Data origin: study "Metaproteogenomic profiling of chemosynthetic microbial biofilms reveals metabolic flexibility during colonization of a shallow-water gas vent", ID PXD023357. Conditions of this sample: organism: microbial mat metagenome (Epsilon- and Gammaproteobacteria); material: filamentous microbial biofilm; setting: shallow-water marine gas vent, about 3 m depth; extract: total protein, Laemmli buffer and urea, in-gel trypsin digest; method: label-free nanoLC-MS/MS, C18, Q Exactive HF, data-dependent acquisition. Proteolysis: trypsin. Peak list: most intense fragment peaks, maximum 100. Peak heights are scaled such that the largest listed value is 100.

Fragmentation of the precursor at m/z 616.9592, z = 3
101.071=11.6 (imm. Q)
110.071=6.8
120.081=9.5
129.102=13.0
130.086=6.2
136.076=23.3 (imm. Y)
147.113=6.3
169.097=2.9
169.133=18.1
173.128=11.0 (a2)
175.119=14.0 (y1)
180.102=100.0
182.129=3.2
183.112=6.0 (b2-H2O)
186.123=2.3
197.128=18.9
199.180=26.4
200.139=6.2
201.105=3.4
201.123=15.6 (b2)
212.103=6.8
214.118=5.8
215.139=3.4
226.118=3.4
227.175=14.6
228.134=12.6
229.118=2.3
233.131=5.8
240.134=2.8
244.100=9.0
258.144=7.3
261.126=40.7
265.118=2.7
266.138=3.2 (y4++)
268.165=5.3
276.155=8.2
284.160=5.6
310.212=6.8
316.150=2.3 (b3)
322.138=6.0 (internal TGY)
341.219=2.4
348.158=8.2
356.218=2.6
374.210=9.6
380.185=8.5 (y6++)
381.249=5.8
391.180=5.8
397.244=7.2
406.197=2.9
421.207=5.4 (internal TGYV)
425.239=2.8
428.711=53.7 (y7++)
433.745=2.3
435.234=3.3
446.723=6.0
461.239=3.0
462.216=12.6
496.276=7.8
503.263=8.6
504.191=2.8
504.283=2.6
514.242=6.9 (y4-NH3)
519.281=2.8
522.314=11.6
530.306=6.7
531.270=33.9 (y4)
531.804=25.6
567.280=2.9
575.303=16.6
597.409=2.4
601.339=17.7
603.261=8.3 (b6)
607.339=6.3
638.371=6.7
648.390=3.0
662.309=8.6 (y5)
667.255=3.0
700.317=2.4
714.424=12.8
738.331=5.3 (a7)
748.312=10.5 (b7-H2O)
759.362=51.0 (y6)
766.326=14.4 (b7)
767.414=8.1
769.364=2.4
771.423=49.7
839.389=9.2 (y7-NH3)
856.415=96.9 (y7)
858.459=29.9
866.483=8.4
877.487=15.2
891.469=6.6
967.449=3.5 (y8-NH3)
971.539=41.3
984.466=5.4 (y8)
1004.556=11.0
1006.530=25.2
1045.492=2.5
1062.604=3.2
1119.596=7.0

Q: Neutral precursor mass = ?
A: The neutral mass is 1847.856 Da, from (m/z − 1.00728) × 3.

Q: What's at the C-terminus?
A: Arginine (R)

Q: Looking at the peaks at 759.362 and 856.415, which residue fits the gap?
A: The residue matching the gap of 97.053 is proline (P), residue mass 97.053.

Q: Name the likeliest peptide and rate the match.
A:
  VTDETGYVQPPMPQMR, 99%

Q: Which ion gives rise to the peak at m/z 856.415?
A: That's y7 at m/z 856.415, in other words the last 7 residues (PPMPQMR), charge 1+.